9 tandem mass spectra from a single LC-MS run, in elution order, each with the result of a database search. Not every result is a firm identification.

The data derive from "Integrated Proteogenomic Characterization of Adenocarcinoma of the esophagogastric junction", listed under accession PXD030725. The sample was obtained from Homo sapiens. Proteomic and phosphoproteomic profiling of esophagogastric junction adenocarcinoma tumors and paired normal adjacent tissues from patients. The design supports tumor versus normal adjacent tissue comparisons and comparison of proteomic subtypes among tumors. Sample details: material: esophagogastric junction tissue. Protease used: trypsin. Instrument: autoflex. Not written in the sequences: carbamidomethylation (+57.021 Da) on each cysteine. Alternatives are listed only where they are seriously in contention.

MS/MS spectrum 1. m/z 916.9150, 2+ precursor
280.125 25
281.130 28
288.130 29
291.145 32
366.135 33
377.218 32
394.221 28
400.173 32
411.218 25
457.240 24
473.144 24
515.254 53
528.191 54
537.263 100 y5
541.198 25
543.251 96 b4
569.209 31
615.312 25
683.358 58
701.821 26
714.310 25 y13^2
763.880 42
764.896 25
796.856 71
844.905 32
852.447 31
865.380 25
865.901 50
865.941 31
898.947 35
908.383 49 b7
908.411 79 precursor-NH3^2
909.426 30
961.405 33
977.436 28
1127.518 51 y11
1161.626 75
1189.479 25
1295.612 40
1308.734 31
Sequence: ELYHYSDSTVTSTSSR
Certainty: 90%
Other contenders: n/a
Elemental formula: C77H117N21O31 | Monoisotopic mass: 1831.8224 Da | Backbone bonds with an ion: 5 of 15 | Observed mass: 1831.815 Da

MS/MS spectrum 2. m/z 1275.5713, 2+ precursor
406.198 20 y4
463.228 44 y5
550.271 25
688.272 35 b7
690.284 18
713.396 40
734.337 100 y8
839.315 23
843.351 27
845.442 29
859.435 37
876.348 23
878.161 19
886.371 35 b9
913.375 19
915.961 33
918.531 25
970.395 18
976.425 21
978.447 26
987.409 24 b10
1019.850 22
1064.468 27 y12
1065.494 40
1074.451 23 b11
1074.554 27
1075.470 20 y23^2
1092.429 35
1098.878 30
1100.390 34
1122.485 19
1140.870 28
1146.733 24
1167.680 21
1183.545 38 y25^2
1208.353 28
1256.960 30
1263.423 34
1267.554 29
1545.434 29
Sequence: SPSEESAPTTSPESVSGSVPSSGSSGR
Certainty: 90%
Other contenders: n/a
Elemental formula: C101H164N30O47 | Monoisotopic mass: 2549.1365 Da | Backbone bonds with an ion: 10 of 26 | Observed mass: 2549.128 Da

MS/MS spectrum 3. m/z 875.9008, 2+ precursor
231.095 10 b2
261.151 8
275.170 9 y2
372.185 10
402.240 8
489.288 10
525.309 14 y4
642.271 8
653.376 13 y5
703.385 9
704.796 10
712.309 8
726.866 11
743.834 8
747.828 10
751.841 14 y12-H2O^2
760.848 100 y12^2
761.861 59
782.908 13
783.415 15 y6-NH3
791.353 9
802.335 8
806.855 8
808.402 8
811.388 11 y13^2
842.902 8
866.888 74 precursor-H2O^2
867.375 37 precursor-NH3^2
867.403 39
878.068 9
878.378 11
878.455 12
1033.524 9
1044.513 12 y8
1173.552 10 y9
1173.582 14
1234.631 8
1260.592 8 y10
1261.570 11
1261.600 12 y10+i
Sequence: ETPYSEEDFQHLQK
Certainty: 99%
Other contenders: n/a
Elemental formula: C77H111N19O28 | Monoisotopic mass: 1749.7846 Da | Backbone bonds with an ion: 8 of 13 | Observed mass: 1749.787 Da

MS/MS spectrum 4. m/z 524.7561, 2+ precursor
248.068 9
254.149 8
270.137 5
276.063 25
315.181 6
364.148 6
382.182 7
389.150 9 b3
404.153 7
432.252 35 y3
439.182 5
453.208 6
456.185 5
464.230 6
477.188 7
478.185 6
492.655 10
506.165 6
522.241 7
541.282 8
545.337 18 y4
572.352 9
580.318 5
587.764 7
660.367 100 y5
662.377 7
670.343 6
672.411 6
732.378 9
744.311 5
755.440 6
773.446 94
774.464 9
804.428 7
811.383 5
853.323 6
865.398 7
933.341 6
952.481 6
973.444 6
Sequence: CLDDLKER
Certainty: 65%
Other contenders: CDLDLKER - 20%
The order of two neighbouring residues is in doubt.
Observed mass: 1047.498 Da

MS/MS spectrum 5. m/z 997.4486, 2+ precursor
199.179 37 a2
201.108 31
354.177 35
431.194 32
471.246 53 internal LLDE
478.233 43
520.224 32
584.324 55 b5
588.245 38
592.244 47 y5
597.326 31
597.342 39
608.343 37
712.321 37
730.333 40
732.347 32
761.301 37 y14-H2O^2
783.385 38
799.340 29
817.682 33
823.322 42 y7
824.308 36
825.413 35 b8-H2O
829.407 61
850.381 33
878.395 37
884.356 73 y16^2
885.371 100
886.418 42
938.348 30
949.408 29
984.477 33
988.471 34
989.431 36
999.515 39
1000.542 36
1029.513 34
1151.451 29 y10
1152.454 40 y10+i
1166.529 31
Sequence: ILLDEMGADVNACDNMGR
Certainty: 90%
Other contenders: n/a
Elemental formula: C79H132N24O30S3 | Monoisotopic mass: 1992.8703 Da | Backbone bonds with an ion: 5 of 17 | Observed mass: 1992.883 Da

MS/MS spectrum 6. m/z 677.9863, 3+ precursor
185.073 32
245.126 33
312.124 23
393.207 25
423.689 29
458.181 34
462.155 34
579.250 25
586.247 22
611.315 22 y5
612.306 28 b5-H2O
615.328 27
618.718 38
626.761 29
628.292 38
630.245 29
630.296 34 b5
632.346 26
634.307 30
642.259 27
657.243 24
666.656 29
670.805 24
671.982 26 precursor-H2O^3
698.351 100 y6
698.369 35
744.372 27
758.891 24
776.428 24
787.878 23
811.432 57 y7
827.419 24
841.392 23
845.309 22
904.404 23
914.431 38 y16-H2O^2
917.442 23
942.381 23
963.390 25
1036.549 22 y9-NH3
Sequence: WLCAVSM(+15.99)DELLSTTHPR
Certainty: 90%
Other contenders: n/a
Elemental formula: C87H138N24O28S2 | Monoisotopic mass: 2030.9554 Da | Backbone bonds with an ion: 4 of 16 | Observed mass: 2030.937 Da

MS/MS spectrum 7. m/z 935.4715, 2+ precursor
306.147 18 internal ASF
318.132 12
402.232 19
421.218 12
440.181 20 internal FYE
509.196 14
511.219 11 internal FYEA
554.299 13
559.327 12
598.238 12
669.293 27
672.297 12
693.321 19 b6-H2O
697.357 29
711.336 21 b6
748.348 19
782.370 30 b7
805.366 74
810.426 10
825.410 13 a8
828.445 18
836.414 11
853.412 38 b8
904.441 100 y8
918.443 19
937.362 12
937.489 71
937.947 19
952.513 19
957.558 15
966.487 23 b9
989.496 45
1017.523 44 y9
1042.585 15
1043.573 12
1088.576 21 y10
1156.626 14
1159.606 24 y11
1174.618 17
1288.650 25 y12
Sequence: LASFYEAAIPEMESAIK
Certainty: 90%
Other contenders: n/a
Elemental formula: C85H132N18O27S | Monoisotopic mass: 1868.9230 Da | Backbone bonds with an ion: 5 of 16 | Observed mass: 1868.928 Da

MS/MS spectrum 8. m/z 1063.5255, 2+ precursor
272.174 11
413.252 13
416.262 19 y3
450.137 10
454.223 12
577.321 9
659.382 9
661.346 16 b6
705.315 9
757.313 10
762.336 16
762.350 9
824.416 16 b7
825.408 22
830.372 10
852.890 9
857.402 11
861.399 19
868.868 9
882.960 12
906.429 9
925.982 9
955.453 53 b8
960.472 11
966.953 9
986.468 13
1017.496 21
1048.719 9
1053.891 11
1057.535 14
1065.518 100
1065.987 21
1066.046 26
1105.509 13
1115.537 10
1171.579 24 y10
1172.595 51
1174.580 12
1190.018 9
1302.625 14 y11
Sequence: VVALYDYMPMNANDLQLR
Certainty: 60%
Other contenders: n/a
Observed mass: 2125.036 Da

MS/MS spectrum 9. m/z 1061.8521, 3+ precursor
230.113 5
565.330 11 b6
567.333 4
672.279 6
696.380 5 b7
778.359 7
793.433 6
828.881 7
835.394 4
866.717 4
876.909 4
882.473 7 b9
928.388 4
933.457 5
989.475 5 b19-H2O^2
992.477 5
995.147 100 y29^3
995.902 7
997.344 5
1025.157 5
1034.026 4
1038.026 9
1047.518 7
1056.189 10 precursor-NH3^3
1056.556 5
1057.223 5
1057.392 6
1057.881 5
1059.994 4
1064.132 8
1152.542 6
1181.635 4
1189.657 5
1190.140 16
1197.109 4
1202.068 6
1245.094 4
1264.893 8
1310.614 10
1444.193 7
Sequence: LSPPGIMSVLDDVCATMHATGGGADQTLLQK
Certainty: 60%
Other contenders: n/a
Observed mass: 3182.534 Da